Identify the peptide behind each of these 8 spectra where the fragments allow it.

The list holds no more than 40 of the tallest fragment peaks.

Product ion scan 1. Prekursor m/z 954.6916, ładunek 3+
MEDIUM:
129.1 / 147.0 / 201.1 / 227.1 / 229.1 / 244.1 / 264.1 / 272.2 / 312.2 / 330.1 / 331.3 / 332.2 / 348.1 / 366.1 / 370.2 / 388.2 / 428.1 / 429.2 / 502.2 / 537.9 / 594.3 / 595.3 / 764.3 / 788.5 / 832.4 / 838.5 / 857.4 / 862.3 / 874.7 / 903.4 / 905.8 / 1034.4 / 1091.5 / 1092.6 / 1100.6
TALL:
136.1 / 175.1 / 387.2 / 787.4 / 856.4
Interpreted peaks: no ion series assigned
Possible identities: unknown
Neutral mass: 2861.053 Da

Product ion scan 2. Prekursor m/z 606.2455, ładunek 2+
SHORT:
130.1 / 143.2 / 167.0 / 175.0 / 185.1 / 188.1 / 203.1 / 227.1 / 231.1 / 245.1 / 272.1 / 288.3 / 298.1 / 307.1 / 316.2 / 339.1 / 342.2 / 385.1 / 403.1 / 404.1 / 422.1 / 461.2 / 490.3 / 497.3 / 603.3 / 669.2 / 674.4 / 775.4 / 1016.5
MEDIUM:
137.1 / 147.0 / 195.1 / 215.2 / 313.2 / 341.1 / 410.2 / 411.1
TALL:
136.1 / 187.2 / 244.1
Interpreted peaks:
y1 +Q 147.0
y2 +P 244.1
b2 +TL 215.2
b3 +T 316.2
y1-NH3 130.1
y2-NH3 227.1
y3-H3PO4 313.2
y4-H3PO4 410.2
y5-H3PO4 497.3
y7-H3PO4 669.2
b3-H2O 298.1
a2 187.2
a3 288.3
Possible identities:
1. TLTEGDSPS(+79.97)PQ | 0.90
2. TLTEGDS(+79.97)PSPQ | 0.05
PTMs: phosphorylation on S9; Neutral mass: 1210.476 Da

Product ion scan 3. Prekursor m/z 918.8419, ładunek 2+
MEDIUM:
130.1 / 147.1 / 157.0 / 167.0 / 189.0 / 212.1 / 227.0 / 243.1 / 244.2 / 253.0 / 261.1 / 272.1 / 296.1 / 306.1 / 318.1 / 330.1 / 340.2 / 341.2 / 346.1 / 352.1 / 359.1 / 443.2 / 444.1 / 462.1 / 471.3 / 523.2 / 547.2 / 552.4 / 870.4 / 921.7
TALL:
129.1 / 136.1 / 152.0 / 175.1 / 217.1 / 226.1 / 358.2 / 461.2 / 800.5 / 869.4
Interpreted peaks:
y1 +K 147.1
y2 +N 261.1
y3 +P 358.2
y4 +C 461.2
y7 +PEI 800.5
b2 +SE 217.1
b3 +T 318.1
y1-H2O 129.1
y2-H2O 243.1
y2-NH3 244.2
y3-H2O 340.2
y4-H2O 443.2
y4-NH3 444.1
y8-H3PO4 869.4
a2 189.0
y3 isotope 359.1
y4 isotope 462.1
Possible identities:
1. SETSS(+79.97)NPSS(+79.97)PEICPNK | 0.45
2. SETSSNPS(+79.97)S(+79.97)PEICPNK | 0.25
3. SETS(+79.97)SNPSS(+79.97)PEICPNK | 0.20
Neutral mass: 1835.669 Da

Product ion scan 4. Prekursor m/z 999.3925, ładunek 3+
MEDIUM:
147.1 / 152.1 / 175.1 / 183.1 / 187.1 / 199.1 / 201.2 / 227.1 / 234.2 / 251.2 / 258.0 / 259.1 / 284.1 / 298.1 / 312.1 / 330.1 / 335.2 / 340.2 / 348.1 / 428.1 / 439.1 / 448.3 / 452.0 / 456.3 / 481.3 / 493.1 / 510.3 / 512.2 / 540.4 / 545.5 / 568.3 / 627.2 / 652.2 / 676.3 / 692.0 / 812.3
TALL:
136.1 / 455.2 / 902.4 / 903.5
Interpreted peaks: no ion series assigned
Possible identities: no reliable match
Neutral mass: 2995.156 Da

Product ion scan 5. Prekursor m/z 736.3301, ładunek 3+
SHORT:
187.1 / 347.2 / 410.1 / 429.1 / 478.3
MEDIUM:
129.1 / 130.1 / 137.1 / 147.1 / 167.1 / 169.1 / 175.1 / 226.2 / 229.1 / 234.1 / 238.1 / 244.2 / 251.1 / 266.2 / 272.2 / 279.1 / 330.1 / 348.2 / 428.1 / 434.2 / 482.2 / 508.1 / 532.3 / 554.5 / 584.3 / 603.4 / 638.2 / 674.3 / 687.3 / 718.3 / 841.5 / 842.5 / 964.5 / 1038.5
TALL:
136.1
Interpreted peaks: no ion series assigned
Possible identities: not identified
Neutral mass: 2205.968 Da

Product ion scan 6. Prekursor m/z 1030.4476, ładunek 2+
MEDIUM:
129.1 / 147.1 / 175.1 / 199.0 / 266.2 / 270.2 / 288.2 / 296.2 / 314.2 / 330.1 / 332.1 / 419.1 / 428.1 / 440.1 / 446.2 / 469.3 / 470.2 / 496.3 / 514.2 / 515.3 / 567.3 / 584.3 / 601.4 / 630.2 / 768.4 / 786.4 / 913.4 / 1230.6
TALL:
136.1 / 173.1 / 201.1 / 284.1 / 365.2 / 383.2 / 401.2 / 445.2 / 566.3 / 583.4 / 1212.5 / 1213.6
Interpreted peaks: no ion series assigned
Possible identities: no peptide assigned
Neutral mass: 2058.881 Da

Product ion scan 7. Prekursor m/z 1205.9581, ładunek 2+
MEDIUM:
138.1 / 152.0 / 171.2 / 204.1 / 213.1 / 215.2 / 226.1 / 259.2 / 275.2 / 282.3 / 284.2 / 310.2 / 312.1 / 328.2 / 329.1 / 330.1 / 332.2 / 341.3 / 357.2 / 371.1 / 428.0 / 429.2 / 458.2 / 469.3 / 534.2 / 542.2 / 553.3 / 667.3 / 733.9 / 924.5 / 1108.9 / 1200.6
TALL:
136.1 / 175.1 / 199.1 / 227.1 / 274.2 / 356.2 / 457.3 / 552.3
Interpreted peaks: no ion series assigned
Possible identities: not identified
Neutral mass: 2409.902 Da

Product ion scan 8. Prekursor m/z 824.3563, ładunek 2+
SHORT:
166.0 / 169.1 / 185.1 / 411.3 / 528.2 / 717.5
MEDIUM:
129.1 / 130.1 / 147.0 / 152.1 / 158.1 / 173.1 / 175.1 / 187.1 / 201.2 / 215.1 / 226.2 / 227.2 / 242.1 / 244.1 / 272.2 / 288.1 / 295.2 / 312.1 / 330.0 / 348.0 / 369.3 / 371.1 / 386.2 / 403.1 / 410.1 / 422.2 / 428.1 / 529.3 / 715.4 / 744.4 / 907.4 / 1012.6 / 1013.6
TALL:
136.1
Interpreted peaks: no ion series assigned
Possible identities: unassigned
Neutral mass: 1646.698 Da

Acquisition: Biological source: Mus musculus. Tandem mass spectra were obtained on Orbitrap Fusion Lumos. The fragment scans are low resolution (about ±0.5 m/z).